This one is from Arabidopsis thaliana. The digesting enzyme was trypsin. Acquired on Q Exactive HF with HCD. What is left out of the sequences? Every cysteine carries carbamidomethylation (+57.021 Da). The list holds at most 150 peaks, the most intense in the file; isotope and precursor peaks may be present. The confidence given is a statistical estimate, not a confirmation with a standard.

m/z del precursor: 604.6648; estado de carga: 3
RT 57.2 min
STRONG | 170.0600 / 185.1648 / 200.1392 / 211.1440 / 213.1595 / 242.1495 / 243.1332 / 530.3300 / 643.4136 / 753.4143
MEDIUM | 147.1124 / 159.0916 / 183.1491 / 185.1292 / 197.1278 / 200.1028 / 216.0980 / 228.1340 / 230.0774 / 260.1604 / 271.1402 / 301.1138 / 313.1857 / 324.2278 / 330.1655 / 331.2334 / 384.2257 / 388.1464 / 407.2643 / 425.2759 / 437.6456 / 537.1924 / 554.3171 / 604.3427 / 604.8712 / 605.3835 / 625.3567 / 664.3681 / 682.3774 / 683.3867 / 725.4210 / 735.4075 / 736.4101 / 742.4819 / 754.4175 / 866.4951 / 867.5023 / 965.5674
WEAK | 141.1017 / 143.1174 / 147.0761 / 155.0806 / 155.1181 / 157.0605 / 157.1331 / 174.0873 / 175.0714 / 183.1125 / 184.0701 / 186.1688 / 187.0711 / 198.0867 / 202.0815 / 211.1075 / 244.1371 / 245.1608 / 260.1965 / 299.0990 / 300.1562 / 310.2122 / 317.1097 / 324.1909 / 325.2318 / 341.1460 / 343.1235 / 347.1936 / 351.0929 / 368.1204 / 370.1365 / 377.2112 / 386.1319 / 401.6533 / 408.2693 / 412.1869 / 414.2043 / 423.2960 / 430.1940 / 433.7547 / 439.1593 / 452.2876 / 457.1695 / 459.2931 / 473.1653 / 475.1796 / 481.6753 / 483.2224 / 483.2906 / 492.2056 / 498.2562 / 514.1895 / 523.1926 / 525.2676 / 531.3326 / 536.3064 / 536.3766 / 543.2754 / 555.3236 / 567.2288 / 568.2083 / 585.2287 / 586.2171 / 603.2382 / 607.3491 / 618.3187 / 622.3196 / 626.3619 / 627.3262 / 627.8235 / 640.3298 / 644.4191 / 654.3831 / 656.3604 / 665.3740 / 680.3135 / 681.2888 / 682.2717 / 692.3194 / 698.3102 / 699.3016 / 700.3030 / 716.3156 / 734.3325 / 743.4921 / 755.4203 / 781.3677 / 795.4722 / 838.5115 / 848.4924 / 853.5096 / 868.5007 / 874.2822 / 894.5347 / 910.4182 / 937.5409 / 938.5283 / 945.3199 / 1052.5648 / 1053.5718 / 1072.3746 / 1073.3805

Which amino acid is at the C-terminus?
L/I = leucine or isoleucine.

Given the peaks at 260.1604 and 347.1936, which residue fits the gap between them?
Spacing 87.0332 -> serine (S), residue mass 87.0320.

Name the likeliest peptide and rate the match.
  LVPLLTEAGAIADNSSQL | 0.99

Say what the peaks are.
185.1648: a2, 213.1595: b2, 242.1495: y2-H2O, 243.1332: y2-NH3, 260.1604: y2, 330.1655: y3-NH3, 965.5674: b10, 186.1688: a2+i, 894.5347: b9, 347.1936: y3, 423.2960: b4, 734.3325: y7, 536.3766: b5, 716.3156: y7-H2O, 244.1371: y2-NH3+i, 310.2122: b3

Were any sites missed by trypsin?
No missed cleavages.